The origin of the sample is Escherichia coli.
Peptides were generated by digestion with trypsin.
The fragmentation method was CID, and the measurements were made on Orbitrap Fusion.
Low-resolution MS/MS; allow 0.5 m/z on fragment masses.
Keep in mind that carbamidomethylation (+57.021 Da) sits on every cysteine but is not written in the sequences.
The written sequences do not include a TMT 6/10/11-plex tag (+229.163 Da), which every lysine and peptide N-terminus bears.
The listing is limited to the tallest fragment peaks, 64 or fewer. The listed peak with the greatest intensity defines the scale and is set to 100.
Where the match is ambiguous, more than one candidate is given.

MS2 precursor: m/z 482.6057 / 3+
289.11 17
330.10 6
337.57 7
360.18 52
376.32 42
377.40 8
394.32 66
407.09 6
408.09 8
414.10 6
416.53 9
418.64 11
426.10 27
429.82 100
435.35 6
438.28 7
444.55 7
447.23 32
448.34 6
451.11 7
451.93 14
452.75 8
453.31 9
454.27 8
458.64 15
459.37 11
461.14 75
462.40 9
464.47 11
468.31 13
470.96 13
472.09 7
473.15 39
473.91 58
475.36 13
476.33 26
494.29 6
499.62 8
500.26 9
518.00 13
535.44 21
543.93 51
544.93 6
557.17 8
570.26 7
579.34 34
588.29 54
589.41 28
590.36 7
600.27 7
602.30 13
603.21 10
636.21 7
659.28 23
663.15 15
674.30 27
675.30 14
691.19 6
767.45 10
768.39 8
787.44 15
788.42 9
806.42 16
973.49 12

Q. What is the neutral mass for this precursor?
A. In daltons, 1444.795, from (m/z − 1.00728) × 3.

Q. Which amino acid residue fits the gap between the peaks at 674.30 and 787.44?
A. A residue mass of 113.08, that of leucine or isoleucine (L/I), matches the observed gap of 113.14.

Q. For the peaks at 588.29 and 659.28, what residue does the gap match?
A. Spacing 70.99 -> alanine (A), residue mass 71.04.

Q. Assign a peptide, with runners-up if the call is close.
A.
  EIMALADLANR 99%

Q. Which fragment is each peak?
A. y2 = 289.11 | y3 = 360.18 | y4 = 473.15 | y5 = 588.29 | y6 = 659.28 | y6^2 = 330.10 | b4 = 674.30 | b5 = 787.44 | b5^2 = 394.32 | b6^2 = 429.82 | b7 = 973.49 | b8^2 = 543.93 | b9^2 = 579.34 | b10^2 = 636.21 | b4 isotope = 675.30 | b5 isotope = 788.42

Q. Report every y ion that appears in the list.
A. y2, y3, y4, y5 and y6.

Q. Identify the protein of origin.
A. Methionine--tRNA ligase (metG, Q8X7E7), residues 444 to 454.

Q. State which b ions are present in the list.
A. b4, b5, b6, b7, b8, b9 and b10.

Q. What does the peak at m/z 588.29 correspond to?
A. The peak at m/z 588.29 is the ion y5, which here means the last 5 residues (DLANR), charge 1+.